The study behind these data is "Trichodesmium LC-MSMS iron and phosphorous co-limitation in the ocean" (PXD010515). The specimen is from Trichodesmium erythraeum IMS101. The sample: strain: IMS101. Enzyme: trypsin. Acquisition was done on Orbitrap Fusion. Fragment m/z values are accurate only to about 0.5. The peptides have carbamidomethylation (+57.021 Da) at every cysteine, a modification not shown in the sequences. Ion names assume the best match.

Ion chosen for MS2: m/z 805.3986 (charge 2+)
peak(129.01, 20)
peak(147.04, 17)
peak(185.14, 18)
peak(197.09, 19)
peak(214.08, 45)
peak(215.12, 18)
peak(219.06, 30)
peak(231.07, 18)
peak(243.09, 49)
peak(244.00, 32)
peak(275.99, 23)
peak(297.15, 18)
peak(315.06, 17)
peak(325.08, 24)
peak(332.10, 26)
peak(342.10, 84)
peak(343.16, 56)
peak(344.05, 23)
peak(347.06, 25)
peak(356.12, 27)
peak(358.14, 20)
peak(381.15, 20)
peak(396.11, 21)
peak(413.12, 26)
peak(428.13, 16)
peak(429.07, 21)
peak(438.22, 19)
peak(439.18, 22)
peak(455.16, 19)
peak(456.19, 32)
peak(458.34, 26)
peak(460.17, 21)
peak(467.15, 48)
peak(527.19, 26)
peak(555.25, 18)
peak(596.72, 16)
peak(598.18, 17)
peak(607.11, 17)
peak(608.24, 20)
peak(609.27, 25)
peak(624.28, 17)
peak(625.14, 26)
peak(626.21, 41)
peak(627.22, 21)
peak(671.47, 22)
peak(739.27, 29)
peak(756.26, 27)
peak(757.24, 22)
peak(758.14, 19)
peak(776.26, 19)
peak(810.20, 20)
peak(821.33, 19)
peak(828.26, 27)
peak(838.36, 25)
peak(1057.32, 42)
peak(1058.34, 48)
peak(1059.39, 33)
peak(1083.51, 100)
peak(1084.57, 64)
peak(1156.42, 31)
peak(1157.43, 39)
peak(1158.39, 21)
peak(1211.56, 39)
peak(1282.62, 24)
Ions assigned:
147.04  y1 +K
381.15  y3 +AY
624.28  y5 +QD
214.08  b2 +VN
342.10  b3 +Q
455.16  b4 +L
129.01  y1-18
197.09  b2-17
325.08  b3-17
438.22  b4-17
838.36  b8-17
1211.56  b11-18
1282.62  b12-18
What it could be:
#1 VNQLVTEAMQDAYK, 99%
PTMs: none
Precursor error: +0.6 ppm
Explained intensity: 21%
Backbone bonds with an ion: 6 of 13
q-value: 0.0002
Source protein: Nucleoid-associated protein Tery_4027 (Tery_4027, Q10XH9)
Protein positions: 100-113
Residues the ladder does not order: V1-N2, V5-M9, Q10-D11, A12-Y13